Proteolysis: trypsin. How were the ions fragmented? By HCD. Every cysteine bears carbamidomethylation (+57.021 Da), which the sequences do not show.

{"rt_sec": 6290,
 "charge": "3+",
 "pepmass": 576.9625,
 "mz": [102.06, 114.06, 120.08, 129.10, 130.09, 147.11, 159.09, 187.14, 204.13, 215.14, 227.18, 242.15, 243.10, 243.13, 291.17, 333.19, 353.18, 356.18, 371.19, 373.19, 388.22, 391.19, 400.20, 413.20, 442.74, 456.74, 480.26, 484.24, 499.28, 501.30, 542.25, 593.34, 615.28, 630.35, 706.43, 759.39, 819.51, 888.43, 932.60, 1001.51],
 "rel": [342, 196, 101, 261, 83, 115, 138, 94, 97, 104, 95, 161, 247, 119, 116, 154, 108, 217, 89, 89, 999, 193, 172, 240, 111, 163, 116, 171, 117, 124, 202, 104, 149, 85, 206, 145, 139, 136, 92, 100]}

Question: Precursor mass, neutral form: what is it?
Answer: (m/z − 1.00728) × 3 = 1727.866 Da.

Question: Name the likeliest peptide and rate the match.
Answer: (+42.01)-AELQMLLEEEIPSGK
Probability correct: 0.99

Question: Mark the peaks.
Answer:
m/z 102.06: immonium E
m/z 114.06: b1
m/z 129.10: y1-H2O
m/z 130.09: y1-NH3
m/z 147.11: y1
m/z 204.13: y2
m/z 215.14: int EL-CO
m/z 227.18: int LL
m/z 242.15: y5-H2O 2+
m/z 243.10: b2
m/z 243.13: int EL
m/z 291.17: y3
m/z 356.18: b3
m/z 371.19: y4-NH3
m/z 373.19: int LQM
m/z 388.22: y4
m/z 484.24: b4
m/z 501.30: y5
m/z 615.28: b5
m/z 630.35: y6
m/z 759.39: y7
m/z 888.43: y8
m/z 1001.51: y9

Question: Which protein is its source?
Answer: Abl interactor 1 (ABI1, Q8IZP0), residues 2 to 16.